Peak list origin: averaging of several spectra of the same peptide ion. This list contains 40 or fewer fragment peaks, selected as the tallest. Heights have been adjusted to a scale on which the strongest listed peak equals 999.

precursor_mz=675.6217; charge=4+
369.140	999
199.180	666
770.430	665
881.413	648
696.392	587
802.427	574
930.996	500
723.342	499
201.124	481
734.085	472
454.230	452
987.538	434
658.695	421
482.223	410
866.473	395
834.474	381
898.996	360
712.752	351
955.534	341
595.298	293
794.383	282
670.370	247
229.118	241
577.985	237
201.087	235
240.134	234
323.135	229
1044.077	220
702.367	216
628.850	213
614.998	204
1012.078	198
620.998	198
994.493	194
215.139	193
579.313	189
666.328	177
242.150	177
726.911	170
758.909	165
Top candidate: EAADIILLEKSLM[Oxidation]VLEEGVIEGRR, probability 0.90
Elemental formula: C117H203N31O39S
Theoretical neutral mass: 2698.4575 Da
Bonds covered: 11 of 23
Species: Escherichia coli
Labelled peaks:
m/z 579.313: y10²⁺
m/z 628.850: y11²⁺
m/z 702.367: y12²⁺
m/z 758.909: y13²⁺
m/z 802.427: y14²⁺
m/z 866.473: y15²⁺
m/z 577.985: y15³⁺
m/z 930.996: y16²⁺
m/z 620.998: y16³⁺
m/z 987.538: y17²⁺
m/z 658.695: y17³⁺
m/z 1044.077: y18²⁺
m/z 696.392: y18³⁺
m/z 734.085: y19³⁺
m/z 201.087: b2
m/z 670.370: y12-CH4SO²⁺
m/z 726.911: y13-CH4SO²⁺
m/z 770.430: y14-CH4SO²⁺
m/z 834.474: y15-CH4SO²⁺
m/z 898.996: y16-CH4SO²⁺
m/z 955.534: y17-CH4SO²⁺
m/z 1012.078: y18-CH4SO²⁺
m/z 369.140: b4-H2O
m/z 482.223: b5-H2O
m/z 201.124: internal-SL
m/z 229.118: internal-DI

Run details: Species sampled: Escherichia coli. Tandem mass spectra were obtained by HCD.